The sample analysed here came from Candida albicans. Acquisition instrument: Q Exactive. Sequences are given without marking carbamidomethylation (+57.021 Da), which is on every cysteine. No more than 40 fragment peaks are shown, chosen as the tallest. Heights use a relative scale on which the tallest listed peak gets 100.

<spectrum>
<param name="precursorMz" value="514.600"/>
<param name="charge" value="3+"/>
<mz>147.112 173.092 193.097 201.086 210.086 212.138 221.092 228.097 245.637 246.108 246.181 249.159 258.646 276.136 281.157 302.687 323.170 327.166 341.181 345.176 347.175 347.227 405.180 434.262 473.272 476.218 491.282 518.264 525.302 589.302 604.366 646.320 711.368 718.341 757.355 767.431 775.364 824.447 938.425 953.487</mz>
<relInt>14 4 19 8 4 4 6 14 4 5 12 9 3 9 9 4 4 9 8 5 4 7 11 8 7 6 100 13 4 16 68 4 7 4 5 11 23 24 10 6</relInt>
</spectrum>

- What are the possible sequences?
  M[Oxidation]KEIAEGYLGSTVK
Match confidence: 99%
Also possible: -

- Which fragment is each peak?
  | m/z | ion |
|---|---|
| 147.112 | y1 |
| 173.092 | int(AE-CO) |
| 193.097 | int(GY-CO) |
| 201.086 | int(AE) |
| 212.138 | b2-CH4SO |
| 221.092 | int(GY) |
| 228.097 | int(GST-H2O) |
| 246.108 | int(GST) |
| 246.181 | y2 |
| 276.136 | b2 |
| 302.687 | y6++ |
| 341.181 | b3-CH4SO |
| 345.176 | int(GSTV) |
| 347.227 | y3 |
| 405.180 | b3 |
| 434.262 | y4 |
| 473.272 | y5-H2O |
| 491.282 | y5 |
| 518.264 | b4 |
| 525.302 | b5-CH4SO |
| 589.302 | b5 |
| 604.366 | y6 |
| 711.368 | b7-CH4SO |
| 718.341 | b6 |
| 757.355 | b7-H2O |
| 767.431 | y7 |
| 775.364 | b7 |
| 824.447 | y8 |
| 938.425 | b8 |
| 953.487 | y9 |

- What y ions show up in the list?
  y1, y2, y3, y4, y5, y6, y7, y8 and y9.

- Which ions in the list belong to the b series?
  b2, b3, b4, b5, b6, b7 and b8.

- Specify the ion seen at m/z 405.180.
  m/z 405.180 is labelled b3, which refers to the first 3 residues (MKE), charge 1+.

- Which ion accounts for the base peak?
  m/z 491.282 is y5: the last 5 residues (GSTVK), charge 1+.